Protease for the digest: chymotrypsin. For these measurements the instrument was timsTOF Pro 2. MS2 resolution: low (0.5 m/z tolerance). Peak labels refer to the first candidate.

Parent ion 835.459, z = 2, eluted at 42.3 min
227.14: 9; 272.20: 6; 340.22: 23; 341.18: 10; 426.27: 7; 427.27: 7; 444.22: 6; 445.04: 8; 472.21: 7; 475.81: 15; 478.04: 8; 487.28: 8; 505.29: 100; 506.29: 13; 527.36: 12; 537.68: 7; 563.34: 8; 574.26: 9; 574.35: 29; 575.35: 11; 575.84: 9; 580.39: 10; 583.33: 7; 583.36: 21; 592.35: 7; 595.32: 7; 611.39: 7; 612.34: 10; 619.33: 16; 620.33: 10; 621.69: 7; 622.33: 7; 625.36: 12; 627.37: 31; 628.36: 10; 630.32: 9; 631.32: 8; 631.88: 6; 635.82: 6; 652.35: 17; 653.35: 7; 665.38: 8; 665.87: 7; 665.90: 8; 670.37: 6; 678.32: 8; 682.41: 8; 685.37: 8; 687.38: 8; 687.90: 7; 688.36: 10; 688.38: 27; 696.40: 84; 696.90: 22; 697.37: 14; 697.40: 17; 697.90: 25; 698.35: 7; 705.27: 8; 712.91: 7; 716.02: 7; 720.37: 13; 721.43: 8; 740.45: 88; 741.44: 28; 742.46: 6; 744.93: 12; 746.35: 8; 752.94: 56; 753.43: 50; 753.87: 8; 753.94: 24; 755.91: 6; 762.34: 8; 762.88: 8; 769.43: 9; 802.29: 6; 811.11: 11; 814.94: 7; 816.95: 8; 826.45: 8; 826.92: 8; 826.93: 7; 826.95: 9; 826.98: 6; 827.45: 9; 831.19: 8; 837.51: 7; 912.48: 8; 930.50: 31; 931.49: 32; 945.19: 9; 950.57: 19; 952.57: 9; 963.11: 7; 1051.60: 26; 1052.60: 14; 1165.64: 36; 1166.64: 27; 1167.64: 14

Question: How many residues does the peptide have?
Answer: Peptide length = 14 residues.

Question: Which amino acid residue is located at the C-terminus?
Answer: Phenylalanine, F.

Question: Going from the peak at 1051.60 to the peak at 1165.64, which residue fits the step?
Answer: The residue matching the gap of 114.04 is asparagine (N), residue mass 114.04.

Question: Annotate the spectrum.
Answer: 505.29 y4+, 619.33 y5+ +N, 720.37 y6+ +T, 930.50 y8+ +PL, 627.37 b5+, 740.45 b6+ +L, 837.51 b7+ +P, 950.57 b8+ +L, 1051.60 b9+ +T, 1165.64 b10+ +N, 696.40 b12++ +PE, 752.94 b13++ +L, 487.28 y4-H2O+, 912.48 y8-H2O+, 826.45 p-H2O++, 506.29 y4+ iso1, 628.36 b5+ iso1, 721.43 y6+ iso1, 741.44 b6+ iso1, 1052.60 b9+ iso1, 1166.64 b10+ iso1

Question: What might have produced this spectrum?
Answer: REVIELPLTNPELF, confident

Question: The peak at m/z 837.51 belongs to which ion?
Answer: m/z 837.51 is due to b7+, that is, the first 7 residues (REVIELP), charge 1+.

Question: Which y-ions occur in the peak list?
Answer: y4, y5, y6 and y8.

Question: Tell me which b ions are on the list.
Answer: b5, b6, b7, b8, b9, b10, b12 and b13.

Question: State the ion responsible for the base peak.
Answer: m/z 505.29 represents y4+, namely the last 4 residues (PELF), charge 1+.